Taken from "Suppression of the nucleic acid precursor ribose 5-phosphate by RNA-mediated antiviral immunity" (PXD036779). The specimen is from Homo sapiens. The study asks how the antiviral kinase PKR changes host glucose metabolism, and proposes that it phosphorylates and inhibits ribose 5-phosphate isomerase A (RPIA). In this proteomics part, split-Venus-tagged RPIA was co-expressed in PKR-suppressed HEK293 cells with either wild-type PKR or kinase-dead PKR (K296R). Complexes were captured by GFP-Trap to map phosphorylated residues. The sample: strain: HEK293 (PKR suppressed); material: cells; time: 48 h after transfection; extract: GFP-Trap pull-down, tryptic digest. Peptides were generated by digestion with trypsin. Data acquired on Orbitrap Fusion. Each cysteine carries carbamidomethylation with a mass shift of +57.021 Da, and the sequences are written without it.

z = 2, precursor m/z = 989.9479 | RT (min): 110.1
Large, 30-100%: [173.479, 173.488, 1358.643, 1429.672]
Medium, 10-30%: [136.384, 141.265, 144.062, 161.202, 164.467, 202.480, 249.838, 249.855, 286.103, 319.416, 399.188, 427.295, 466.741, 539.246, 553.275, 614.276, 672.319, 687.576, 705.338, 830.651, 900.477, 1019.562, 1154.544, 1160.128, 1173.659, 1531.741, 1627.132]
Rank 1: [Acetyl]-AGDLSAGFFM[Oxidation]EELNTYR (confidence 90%)
Formula: C87H127N21O30S | Monoisotopic mass: 1977.8778 Da | Precursor mass error: +1.7 ppm | Explained intensity: 30% | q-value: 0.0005 | Precursor neutral mass: 1977.881 Da | Order not fixed by the main ion series: A1-D3, S5-G7, F8-L13, N14-R17
Labelled peaks:
ion	m/z
y4	553.275
b3	286.103
b4	399.188
b7	614.276
y9-CH4SO	1154.544
y11-CH4SO	1358.643
y12-CH4SO	1429.672
b6-H2O	539.246